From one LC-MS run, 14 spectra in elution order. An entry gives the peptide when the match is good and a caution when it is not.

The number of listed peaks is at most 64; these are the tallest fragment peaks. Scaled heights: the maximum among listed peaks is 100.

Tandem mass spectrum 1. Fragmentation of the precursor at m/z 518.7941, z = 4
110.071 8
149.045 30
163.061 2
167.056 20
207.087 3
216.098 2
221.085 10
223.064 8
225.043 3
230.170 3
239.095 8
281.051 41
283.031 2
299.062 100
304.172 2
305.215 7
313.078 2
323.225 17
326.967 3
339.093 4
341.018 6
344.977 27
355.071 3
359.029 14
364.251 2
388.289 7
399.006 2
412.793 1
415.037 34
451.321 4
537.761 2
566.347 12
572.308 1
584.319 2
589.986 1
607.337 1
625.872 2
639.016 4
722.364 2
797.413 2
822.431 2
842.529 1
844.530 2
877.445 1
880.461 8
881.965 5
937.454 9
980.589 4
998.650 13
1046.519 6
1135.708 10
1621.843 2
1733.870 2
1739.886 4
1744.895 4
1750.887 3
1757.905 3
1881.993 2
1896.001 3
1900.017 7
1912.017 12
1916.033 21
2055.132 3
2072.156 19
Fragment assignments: 451.321: y1 +K[TMTpro], 566.347: y2 +D, 998.650: y3 +K[TMTpro], 1135.708: y4 +H, 625.872: y5^2 +N[Deamidated], 607.337: b3 +[TMTpro]-TNS, 822.431: b5 +TN, 937.454: b6 +N[Deamidated], 537.761: b7^2 +H, 1621.843: b9 +K[TMTpro]D, 2072.156: prec, 110.071: H immonium, 305.215: cleaved tag
Ranked matches: {"[TMTpro]-TNSTNN[Deamidated]HK[TMTpro]DK[TMTpro]": "good, 85%"}
Error: -0.3 ppm
Explained intensity: 17%
Backbone bonds with an ion: 6 of 9

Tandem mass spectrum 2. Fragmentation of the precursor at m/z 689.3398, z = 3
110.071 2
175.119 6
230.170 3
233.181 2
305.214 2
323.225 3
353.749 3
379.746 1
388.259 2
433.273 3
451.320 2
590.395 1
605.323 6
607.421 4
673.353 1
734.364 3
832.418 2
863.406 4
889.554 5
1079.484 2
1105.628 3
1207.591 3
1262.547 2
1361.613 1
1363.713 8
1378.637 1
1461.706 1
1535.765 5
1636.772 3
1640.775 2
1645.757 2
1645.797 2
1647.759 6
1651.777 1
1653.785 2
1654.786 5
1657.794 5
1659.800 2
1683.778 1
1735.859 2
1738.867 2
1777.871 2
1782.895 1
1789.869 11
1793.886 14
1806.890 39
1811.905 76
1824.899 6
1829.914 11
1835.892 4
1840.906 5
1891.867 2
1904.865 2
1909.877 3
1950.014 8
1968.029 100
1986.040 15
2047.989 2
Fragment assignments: 175.119: y1 +R, 607.421: y2 +K[TMTpro], 353.749: y3^2 +V, 433.273: b1 +[TMTpro]-Q, 605.323: b3 +GD, 734.364: b4 +E, 863.406: b5 +E, 1079.484: b7 +SE, 590.395: y2-NH3, 388.259: y4-H3PO4^2, 889.554: y5-H3PO4, 1105.628: y7-H3PO4, 1363.713: y9-H3PO4, 1535.765: y11-H3PO4, 1262.547: b9-H3PO4, 1361.613: b10-H3PO4, 305.214: cleaved tag
Ranked matches: {"[TMTpro]-QGDEESENS[Phospho]VK[TMTpro]R": "firm, 99%"}
Error: +0.1 ppm
Explained intensity: 15%
Backbone bonds with an ion: 8 of 11

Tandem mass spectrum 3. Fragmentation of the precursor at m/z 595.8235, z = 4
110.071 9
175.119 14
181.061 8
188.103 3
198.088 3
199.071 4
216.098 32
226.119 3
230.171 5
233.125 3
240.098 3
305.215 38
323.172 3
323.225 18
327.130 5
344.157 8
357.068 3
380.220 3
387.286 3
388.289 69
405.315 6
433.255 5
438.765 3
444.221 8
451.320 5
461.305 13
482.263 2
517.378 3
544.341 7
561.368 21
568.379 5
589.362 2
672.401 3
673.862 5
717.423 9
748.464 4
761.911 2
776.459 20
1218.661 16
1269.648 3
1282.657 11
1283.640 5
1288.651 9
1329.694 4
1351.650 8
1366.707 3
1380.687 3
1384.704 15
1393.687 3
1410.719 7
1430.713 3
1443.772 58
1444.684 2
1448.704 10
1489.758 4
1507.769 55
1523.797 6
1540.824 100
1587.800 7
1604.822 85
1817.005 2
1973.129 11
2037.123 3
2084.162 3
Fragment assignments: 175.119: y1 +R, 444.221: y4 +PGD, 438.765: y5^2 +K[TMTpro], 1282.657: y9, 1410.719: y10 +Q, 1507.769: y11 +P, 1604.822: y12 +P, 2037.123: y13 +K[TMTpro], 216.098: b2 +SQ, 344.157: b3 +Q, 776.459: b4 +K[TMTpro], 1218.661: y9-CH4SO, 1393.687: y10-NH3, 1443.772: y11-CH4SO, 1489.758: y11-H2O, 1540.824: y12-CH4SO, 1587.800: y12-NH3, 1973.129: y13-CH4SO, 198.088: b2-H2O, 199.071: b2-NH3, 327.130: b3-NH3, 380.220: b4-NH3^2, 1269.648: b9-NH3, 188.103: a2, 748.464: a4, 323.172: int. PPQ, 305.215: cleaved tag
Ranked matches: {"SQQK[TMTpro]PPQGMAM[Oxidation]K[TMTpro]PGDR": "fair, 65%", "SQQK[TMTpro]PPQGM[Oxidation]AMK[TMTpro]PGDR": "speculative, 30%"}
Positional isomers that this scan does not fully resolve.

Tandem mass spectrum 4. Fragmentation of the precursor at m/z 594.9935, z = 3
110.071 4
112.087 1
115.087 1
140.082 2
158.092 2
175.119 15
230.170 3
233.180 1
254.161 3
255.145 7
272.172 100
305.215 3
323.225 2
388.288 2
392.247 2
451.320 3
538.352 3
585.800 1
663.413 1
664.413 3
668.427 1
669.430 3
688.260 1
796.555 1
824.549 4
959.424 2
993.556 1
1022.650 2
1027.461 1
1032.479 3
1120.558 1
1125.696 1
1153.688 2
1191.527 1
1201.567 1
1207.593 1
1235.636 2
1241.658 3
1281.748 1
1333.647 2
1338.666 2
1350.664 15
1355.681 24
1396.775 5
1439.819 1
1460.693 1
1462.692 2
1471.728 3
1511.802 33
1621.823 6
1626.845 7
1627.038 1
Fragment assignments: 175.119: y1 +R, 272.172: y2 +P, 959.424: y8, 392.247: b1 +[TMTpro]-S, 824.549: b2 +K[TMTpro], 1022.650: b4 +PT, 1153.688: b5 +M, 1281.748: b6 +Q, 1396.775: b7 +D, 1511.802: b8 +D, 158.092: y1-NH3, 254.161: y2-H2O, 255.145: y2-NH3, 796.555: a2, 1125.696: a5, 688.260: int. PTMQDD, 112.087: R-NH3 immonium, 305.215: cleaved tag
Ranked matches: {"[TMTpro]-SK[TMTpro]PTMQDDPR": "firm, 99%"}
Error: -0.2 ppm
Explained intensity: 63%
Backbone bonds with an ion: 8 of 9
Termini: one end was not made by the enzyme

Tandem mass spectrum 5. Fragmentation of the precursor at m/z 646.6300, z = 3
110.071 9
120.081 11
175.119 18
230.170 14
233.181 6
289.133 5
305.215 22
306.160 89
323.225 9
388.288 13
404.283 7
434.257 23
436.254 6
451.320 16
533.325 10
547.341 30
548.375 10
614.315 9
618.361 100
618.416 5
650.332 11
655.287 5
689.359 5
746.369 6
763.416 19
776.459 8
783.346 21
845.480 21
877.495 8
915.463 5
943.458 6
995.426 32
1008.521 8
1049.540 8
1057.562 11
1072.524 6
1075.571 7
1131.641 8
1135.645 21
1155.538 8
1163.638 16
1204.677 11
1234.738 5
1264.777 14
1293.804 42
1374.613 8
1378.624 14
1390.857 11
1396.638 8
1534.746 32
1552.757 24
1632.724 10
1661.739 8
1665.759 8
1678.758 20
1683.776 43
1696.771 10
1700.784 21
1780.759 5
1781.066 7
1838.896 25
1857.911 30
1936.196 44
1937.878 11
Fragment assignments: 175.119: y1 +R, 306.160: y2 +M, 655.287: y5 +FSD, 783.346: y6 +Q, 995.426: y8 +PD, 434.257: b1 +[TMTpro]-E, 533.325: b2 +V, 776.459: b4 +SR, 943.458: b5 +S[Phospho], 1155.538: b7 +PD, 1632.724: b11, 289.133: y2-NH3, 845.480: b5-H3PO4, 1057.562: b7-H3PO4, 1534.746: b11-H3PO4, 915.463: a5, 1937.878: prec, 120.081: F immonium, 305.215: cleaved tag
Ranked matches: {"[TMTpro]-EVSRS[Phospho]PDQFSDMR": "good, 95%"}
Error: +0.4 ppm
Explained intensity: 33%
Backbone bonds with an ion: 8 of 12

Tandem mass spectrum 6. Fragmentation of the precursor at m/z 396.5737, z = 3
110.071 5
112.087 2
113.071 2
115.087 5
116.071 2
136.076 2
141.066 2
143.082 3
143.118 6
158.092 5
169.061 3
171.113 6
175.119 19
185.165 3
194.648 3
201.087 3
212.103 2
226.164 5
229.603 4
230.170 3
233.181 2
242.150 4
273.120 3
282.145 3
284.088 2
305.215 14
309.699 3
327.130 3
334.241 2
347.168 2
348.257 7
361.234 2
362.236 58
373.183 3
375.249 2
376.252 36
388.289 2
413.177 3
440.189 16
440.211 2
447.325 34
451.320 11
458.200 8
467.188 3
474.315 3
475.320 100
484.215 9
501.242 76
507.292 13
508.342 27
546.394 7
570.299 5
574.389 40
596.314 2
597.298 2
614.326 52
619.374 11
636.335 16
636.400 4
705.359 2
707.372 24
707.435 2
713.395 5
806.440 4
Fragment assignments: 175.119: y1 +R, 347.168: y3 +GD, 501.242: y5 +AT[Dehydrated], 614.326: y6 +I, 713.395: y7 +V, 362.236: b1 +[TMTpro]-G, 475.320: b2 +I, 574.389: b3 +V, 158.092: y1-NH3, 273.120: y2-NH3, 413.177: y4-NH3, 484.215: y5-NH3, 596.314: y6-H2O, 597.298: y6-NH3, 334.241: a1, 447.325: a2, 546.394: a3, 113.071: int. T[Dehydrated]G-CO, 141.066: int. T[Dehydrated]G, 212.103: int. AT[Dehydrated]G, 327.130: int. AT[Dehydrated]GD, 112.087: R-NH3 immonium, 305.215: cleaved tag
Ranked matches: {"[TMTpro]-GIVIAT[Dehydrated]GDR": "good, 90%"}
Error: -0.2 ppm
Explained intensity: 62%
Backbone bonds with an ion: 6 of 8

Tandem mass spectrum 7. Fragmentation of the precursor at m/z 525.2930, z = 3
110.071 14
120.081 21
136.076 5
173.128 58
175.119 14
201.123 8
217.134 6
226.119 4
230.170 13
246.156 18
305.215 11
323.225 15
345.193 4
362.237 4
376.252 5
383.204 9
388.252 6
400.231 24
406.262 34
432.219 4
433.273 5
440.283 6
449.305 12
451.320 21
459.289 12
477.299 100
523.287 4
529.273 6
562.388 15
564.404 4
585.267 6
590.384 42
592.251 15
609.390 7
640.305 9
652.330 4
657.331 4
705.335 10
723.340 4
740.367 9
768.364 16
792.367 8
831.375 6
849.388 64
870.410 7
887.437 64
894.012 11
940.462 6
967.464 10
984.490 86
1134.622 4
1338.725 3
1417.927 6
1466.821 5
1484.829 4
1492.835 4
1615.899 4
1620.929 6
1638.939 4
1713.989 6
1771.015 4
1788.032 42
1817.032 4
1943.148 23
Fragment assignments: 175.119: y1 +R, 400.231: y3 +PQ, 529.273: y4 +E, 657.331: y5 +Q, 740.367: y6 +T[Dehydrated], 887.437: y7 +F, 984.490: y8 +P, 406.262: b1 +[TMTpro]-T, 477.299: b2 +A, 590.384: b3 +I, 383.204: y3-NH3, 640.305: y5-NH3, 723.340: y6-NH3, 870.410: y7-NH3, 967.464: y8-NH3, 459.289: b2-H2O, 449.305: a2, 562.388: a3, 226.119: int. PQ, 585.267: int. PFT[Dehydrated]QE, 120.081: F immonium, 305.215: cleaved tag
Ranked matches: {"[TMTpro]-TAIPFT[Dehydrated]QEPQR": "good, 90%"}
Error: -0.8 ppm
Explained intensity: 52%
Backbone bonds with an ion: 9 of 10

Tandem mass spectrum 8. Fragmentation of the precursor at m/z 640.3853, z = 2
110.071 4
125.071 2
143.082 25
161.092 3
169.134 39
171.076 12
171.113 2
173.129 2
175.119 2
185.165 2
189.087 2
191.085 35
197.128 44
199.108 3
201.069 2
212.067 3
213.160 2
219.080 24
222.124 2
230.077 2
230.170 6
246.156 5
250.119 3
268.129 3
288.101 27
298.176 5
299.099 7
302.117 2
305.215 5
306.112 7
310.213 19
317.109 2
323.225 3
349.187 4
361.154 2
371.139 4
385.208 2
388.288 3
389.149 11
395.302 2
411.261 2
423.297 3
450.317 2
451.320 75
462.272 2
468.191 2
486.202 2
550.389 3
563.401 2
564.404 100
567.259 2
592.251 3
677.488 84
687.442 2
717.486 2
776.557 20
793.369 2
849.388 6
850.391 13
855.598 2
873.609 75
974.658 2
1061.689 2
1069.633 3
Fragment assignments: 451.320: y1 +K[TMTpro], 564.404: y2 +L, 677.488: y3 +I, 776.557: y4 +V, 873.609: y5 +P, 974.658: y6 +T, 1061.689: y7 +S, 219.080: b2 +SM, 306.112: b3 +S, 201.069: b2-H2O, 288.101: b3-H2O, 389.149: b4-H2O, 486.202: b5-H2O, 191.085: a2, 161.092: int. ST-CO, 169.134: int. PV-CO, 171.076: int. ST-H2O, 171.113: int. TP-CO, 185.165: int. VI-CO, 189.087: int. ST, 197.128: int. PV, 199.108: int. TP, 213.160: int. VI, 298.176: int. TPV, 310.213: int. PVI, 385.208: int. STPV, 411.261: int. TPVI, 423.297: int. PVIL, 305.215: cleaved tag
Ranked matches: {"SMSTPVILK[TMTpro]": "firm, 99%"}
Error: +1.4 ppm
Explained intensity: 82%
Backbone bonds with an ion: 7 of 8

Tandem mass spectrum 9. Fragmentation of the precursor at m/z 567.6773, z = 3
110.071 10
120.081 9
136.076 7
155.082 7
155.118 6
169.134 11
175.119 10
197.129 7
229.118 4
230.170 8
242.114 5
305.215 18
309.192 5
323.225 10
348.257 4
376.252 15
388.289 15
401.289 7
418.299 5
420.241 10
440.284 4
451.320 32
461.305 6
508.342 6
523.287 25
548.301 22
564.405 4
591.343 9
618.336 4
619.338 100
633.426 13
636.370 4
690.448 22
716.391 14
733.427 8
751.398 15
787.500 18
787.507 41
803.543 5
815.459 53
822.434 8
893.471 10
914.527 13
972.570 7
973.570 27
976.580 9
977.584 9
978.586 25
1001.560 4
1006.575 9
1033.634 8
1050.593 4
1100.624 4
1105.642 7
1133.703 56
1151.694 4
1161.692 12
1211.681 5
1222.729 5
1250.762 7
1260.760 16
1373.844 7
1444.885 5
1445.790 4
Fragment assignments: 451.320: y1 +K[TMTpro], 564.405: y2 +L, 633.426: y3 +S[Dehydrated], 690.448: y4 +G, 787.500: y5 +P, 420.241: b1 +[TMTpro]-D, 548.301: b2 +Q, 619.338: b3 +A, 716.391: b4 +P, 815.459: b5 +V, 914.527: b6 +V, 1050.593: b8-H2O, 591.343: a3, 305.215: cleaved tag
Ranked matches: {"[TMTpro]-DQAPVVPGS[Dehydrated]LK[TMTpro]": "good, 90%"}
Error: -1.0 ppm
Explained intensity: 40%
Backbone bonds with an ion: 10 of 10

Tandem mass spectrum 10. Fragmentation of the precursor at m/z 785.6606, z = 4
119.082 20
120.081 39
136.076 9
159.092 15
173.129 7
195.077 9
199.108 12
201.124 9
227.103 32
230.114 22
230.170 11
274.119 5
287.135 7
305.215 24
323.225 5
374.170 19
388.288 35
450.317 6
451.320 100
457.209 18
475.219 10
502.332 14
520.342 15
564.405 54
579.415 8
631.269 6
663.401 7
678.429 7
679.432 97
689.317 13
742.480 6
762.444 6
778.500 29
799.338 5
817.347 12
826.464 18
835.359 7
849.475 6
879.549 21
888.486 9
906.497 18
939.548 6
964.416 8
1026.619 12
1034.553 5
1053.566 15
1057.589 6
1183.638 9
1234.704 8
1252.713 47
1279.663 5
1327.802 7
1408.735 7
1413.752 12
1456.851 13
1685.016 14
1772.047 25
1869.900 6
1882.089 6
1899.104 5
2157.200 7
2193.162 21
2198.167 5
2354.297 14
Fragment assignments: 451.320: y1 +K[TMTpro], 564.405: y2 +L, 679.432: y3 +D, 778.500: y4 +V, 879.549: y5 +T, 1026.619: y6 +F, 1252.713: y8 +PE, 1685.016: y9 +K[TMTpro], 1772.047: y10 +S, 230.114: b2 +TQ, 287.135: b3 +G, 374.170: b4 +S, 835.359: b8, 1234.704: y8-H2O, 1882.089: y11-H2O, 631.269: b7-H2O, 817.347: b8-H2O, 964.416: b9-H2O, 1869.900: b15-H2O, 173.129: int. TV-CO, 199.108: int. PE-CO, 201.124: int. TV, 227.103: int. PE, 274.119: int. SW, 475.219: int. PEFT, 502.332: int. SK[TMTpro]-H2O, 520.342: int. SK[TMTpro], 689.317: int. PEFTVD, 762.444: int. NQSK[TMTpro], 120.081: F immonium, 159.092: W immonium, 305.215: cleaved tag
Ranked matches: {"TQGSSTSWFGSNQSK[TMTpro]PEFTVDLK[TMTpro]": "firm, 99%"}
Error: +0.4 ppm
Explained intensity: 68%
Backbone bonds with an ion: 13 of 22

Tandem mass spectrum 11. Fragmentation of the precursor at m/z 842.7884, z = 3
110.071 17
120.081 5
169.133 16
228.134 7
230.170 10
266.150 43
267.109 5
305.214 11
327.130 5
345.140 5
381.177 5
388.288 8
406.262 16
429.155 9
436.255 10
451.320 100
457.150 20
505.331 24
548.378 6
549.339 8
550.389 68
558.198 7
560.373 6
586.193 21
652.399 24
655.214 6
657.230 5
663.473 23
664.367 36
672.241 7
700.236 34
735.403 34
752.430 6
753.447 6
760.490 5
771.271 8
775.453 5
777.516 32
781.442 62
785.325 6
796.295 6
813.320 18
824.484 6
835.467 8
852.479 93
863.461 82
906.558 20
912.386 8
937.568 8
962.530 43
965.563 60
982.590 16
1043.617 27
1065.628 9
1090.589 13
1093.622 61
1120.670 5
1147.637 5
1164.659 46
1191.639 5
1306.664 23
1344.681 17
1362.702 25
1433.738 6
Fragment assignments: 451.320: y1 +K[TMTpro], 550.389: y2 +V, 663.473: y3 +L, 777.516: y4 +N, 906.558: y5 +E, 1043.617: y6 +H, 1362.702: y9 +PAC[Trioxidation], 1433.738: y10 +A, 406.262: b1 +[TMTpro]-T, 505.331: b2 +V, 652.399: b3 +F, 781.442: b4 +E, 852.479: b5 +A, 965.563: b6 +L, 1093.622: b7 +Q, 1164.659: b8 +A, 760.490: y4-NH3, 1344.681: y9-H2O, 1147.637: b8-NH3, 753.447: a4, 824.484: a5, 937.568: a6, 1065.628: a7, 228.134: int. NL, 267.109: int. HE, 457.150: int. PAC[Trioxidation]H, 586.193: int. PAC[Trioxidation]HE, 700.236: int. PAC[Trioxidation]HEN, 110.071: H immonium, 120.081: F immonium, 305.214: cleaved tag
Ranked matches: {"[TMTpro]-TVFEALQAPAC[Trioxidation]HENLVK[TMTpro]": "good, 85%"}
Error: -0.4 ppm
Explained intensity: 64%
Backbone bonds with an ion: 14 of 16

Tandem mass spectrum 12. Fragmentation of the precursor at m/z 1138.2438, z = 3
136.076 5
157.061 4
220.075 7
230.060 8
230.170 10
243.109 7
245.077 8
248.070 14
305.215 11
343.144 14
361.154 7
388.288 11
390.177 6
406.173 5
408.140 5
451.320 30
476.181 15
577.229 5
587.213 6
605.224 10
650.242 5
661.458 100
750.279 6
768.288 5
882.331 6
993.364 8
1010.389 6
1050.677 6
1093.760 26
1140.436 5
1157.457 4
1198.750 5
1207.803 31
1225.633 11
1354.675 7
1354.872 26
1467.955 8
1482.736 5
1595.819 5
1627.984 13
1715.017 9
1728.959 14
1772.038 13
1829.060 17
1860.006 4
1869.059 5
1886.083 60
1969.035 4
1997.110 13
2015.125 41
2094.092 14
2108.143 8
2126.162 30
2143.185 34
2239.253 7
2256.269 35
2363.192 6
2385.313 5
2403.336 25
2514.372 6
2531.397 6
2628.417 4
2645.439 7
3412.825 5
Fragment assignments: 451.320: y1 +K[TMTpro], 661.458: y3 +PL, 1093.760: y4 +K[TMTpro], 1207.803: y5 +N, 1354.872: y6 +F, 1467.955: y7 +L, 1627.984: y8 +C[Carbamidomethyl], 1715.017: y9 +S, 1772.038: y10 +G, 1829.060: y11 +G, 1886.083: y12 +G, 2015.125: y13 +E, 2143.185: y14 +Q, 2256.269: y15 +L, 2403.336: y16 +F, 2531.397: y17 +Q, 2645.439: y18 +N, 248.070: b2 +C[Carbamidomethyl]S, 361.154: b3 +I, 476.181: b4 +D, 605.224: b5 +E, 768.288: b6 +Y, 882.331: b7 +N, 1010.389: b8 +Q, 1157.457: b9 +F, 1869.059: y12-NH3, 1997.110: y13-H2O, 2126.162: y14-NH3, 2239.253: y15-NH3, 2385.313: y16-H2O, 2514.372: y17-NH3, 2628.417: y18-NH3, 230.060: b2-H2O, 343.144: b3-H2O, 587.213: b5-H2O, 750.279: b6-H2O, 993.364: b8-NH3, 1140.436: b9-NH3, 220.075: a2, 577.229: a5, 243.109: int. NQ, 245.077: int. DE, 390.177: int. NQF, 406.173: int. YNQ, 408.140: int. DEY, 136.076: Y immonium, 305.215: cleaved tag
Ranked matches: {"C[Carbamidomethyl]SIDEYNQFLQEGGGSC[Carbamidomethyl]LFNK[TMTpro]PLK[TMTpro]": "firm, 99%"}
Error: +0.2 ppm
Explained intensity: 85%
Backbone bonds with an ion: 21 of 23

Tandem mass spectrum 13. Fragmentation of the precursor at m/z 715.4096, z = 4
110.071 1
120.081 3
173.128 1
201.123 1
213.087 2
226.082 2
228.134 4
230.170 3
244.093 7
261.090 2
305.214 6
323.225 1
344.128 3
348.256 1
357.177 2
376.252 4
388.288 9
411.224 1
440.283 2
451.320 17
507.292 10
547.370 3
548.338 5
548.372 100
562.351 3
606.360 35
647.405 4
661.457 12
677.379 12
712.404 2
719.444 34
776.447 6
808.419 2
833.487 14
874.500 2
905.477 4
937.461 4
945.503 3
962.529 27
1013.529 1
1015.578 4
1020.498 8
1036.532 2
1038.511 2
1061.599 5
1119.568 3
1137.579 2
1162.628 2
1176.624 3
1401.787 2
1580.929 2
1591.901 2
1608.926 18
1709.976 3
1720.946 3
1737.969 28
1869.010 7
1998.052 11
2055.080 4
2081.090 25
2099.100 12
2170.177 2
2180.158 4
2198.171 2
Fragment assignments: 451.320: y1 +K[TMTpro], 548.372: y2 +P, 661.457: y3 +I, 376.252: b1 +[TMTpro]-A, 507.292: b2 +M, 606.360: b3 +V, 719.444: b4 +L, 833.487: b5 +N, 962.529: b6 +E, 1061.599: b7 +V, 1176.624: b8 +D, 1608.926: b9 +K[TMTpro], 1737.969: b10 +E, 1869.010: b11 +M, 1998.052: b12 +E, 2099.100: b13 +T, 2198.171: b14 +V, 945.503: b6-NH3, 1591.901: b9-NH3, 1720.946: b10-NH3, 2081.090: b13-H2O, 2180.158: b14-H2O, 348.256: a1, 1580.929: a9, 1709.976: a10, 2170.177: a14, 173.128: int. TV-CO, 201.123: int. TV, 226.082: int. NE-H2O, 228.134: int. LN, 244.093: int. NE, 261.090: int. EM, 357.177: int. LNE, 548.338: int. DK[TMTpro], 562.351: int. K[TMTpro]E, 647.405: int. VDK[TMTpro], 677.379: int. DK[TMTpro]E, 776.447: int. EVDK[TMTpro], 808.419: int. DK[TMTpro]EM, 305.214: cleaved tag
Ranked matches: {"[TMTpro]-AMVLNEVDK[TMTpro]EMETVIPK[TMTpro]": "firm, 99%"}
Error: -0.8 ppm
Explained intensity: 86%
Backbone bonds with an ion: 16 of 16
Termini: one end was not made by the enzyme

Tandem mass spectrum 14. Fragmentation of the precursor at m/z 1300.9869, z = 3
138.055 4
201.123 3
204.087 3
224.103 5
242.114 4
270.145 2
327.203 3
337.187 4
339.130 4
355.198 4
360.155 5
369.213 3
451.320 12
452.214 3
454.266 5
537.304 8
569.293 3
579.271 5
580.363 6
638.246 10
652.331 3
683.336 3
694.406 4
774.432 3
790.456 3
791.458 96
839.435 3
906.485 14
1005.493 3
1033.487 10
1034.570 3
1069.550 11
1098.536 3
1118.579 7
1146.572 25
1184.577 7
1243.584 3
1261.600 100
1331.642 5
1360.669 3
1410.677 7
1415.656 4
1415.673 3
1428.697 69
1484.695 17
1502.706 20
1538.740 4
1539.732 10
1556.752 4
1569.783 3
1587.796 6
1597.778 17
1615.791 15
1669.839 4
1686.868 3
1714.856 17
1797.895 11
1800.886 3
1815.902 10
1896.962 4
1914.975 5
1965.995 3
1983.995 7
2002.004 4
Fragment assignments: 451.320: y1 +K[TMTpro], 580.363: y2 +E, 694.406: y3 +N, 791.458: y4 +P, 906.485: y5 +D, 1069.550: y6 +Y, 1184.577: y7 +D, 1331.642: y8 +F, 1428.697: y9 +P, 1556.752: y10 +Q, 1669.839: y11 +L, 1800.886: y12 +M, 579.271: b4, 1033.487: b9, 1146.572: b10 +I, 1261.600: b11 +D, 1415.673: b13 +PG, 1502.706: b14 +S, 1615.791: b15 +I, 1714.856: b16 +V, 1815.902: b17 +T, 1914.975: b18 +V, 2002.004: b19 +S, 774.432: y4-NH3, 1410.677: y9-H2O, 1538.740: y10-H2O, 1539.732: y10-NH3, 1243.584: b11-H2O, 1484.695: b14-H2O, 1597.778: b15-H2O, 1797.895: b17-H2O, 1896.962: b18-H2O, 1983.995: b19-H2O, 1005.493: a9, 1118.579: a10, 1587.796: a15, 1686.868: a16, 201.123: int. SI, 224.103: int. PGS-H2O, 242.114: int. PGS, 355.198: int. PGSI, 360.155: int. PFD, 454.266: int. PGSIV, 638.246: int. PFDYD
Ranked matches: {"YC[Carbamidomethyl]VRPNSGVIDPGSIVTVSVMLQPFDYDPNEK[TMTpro]": "firm, 99%"}
Error: -0.3 ppm
Explained intensity: 90%
Backbone bonds with an ion: 23 of 31

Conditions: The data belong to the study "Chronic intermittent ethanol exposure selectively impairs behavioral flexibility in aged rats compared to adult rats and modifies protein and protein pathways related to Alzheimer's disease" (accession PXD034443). The origin of the sample is Rattus norvegicus. Conditions of this sample: material: hippocampus; time: young adult (8 weeks old at start); tmt mix: ethanol gavage and water gavage rats; fraction: 4. The protease here was trypsin. The instrument used was Q Exactive HF.